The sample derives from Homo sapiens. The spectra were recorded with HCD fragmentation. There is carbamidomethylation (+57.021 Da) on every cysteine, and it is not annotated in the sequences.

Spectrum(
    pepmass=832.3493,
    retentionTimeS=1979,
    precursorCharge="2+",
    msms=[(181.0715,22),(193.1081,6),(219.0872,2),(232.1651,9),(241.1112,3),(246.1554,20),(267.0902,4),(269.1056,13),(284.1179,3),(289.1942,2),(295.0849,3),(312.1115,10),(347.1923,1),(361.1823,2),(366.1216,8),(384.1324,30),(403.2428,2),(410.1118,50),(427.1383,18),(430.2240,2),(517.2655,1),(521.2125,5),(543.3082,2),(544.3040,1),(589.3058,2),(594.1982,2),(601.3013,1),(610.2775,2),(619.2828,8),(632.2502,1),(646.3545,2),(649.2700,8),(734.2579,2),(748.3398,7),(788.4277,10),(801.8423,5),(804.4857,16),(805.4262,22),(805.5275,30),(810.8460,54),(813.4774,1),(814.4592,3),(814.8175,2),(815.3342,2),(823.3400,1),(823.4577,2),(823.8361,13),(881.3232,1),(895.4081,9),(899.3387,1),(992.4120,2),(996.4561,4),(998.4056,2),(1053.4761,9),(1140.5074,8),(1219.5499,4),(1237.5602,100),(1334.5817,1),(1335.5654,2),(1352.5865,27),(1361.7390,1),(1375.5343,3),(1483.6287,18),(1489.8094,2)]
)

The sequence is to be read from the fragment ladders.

Neutral mass 1662.684 Da (precursor m/z 832.3493, 2+).

y series, reading in from the C-terminus, initial value water plus a proton (19.018):
y2 246.1554: +227.1376 = possibly A + R, or L/I + N, or Q + V (order not shown)
y3 361.1823: +115.0269 = D
y4 521.2125: +160.0302 = C(+57.02)
y5 649.2700: +128.0575 = Q
y6 748.3398: +99.0698 = V
y7 895.4081: +147.0683 = F
y8 996.4561: +101.0480 = T
y9 1053.4761: +57.0200 = G
y10 1140.5074: +87.0313 = S
y11 1237.5602: +97.0528 = P
y12 1352.5865: +115.0263 = D
y13 1483.6287: +131.0422 = M
Last y ion to MH+: 180.06 = H with the terminal +43.01

b series | from N-terminus | start H+ (1.007):
b1 181.0715: +180.0642 = H with the terminal +43.01
b2 312.1115: +131.0400 = M
b3 427.1383: +115.0268 = D

Together the steps give (+43.01)-HMDPSGTFVQCD[gap 227.1376], with each open stretch written as its mass.

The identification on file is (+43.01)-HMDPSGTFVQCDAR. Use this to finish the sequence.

- AR: calculated 227.138, observed 227.1376
Calculated mass 1662.688 Da; observed 1662.684 Da.

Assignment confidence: secure
Fragment assignments: 181.0715 is b1, 246.1554 is y2, 284.1179 is a2, 312.1115 is b2, 361.1823 is y3, 427.1383 is b3, 521.2125 is y4, 610.2775 is y11-H2O(2+), 619.2828 is y11(2+), 632.2502 is y5-NH3, 649.2700 is y5, 748.3398 is y6, 823.3400 is prec-H2O(2+), 823.8361 is prec-NH3(2+), 895.4081 is y7, 996.4561 is y8, 1053.4761 is y9, 1140.5074 is y10, 1219.5499 is y11-H2O, 1237.5602 is y11, 1334.5817 is y12-H2O, 1335.5654 is y12-NH3, 1352.5865 is y12, 1483.6287 is y13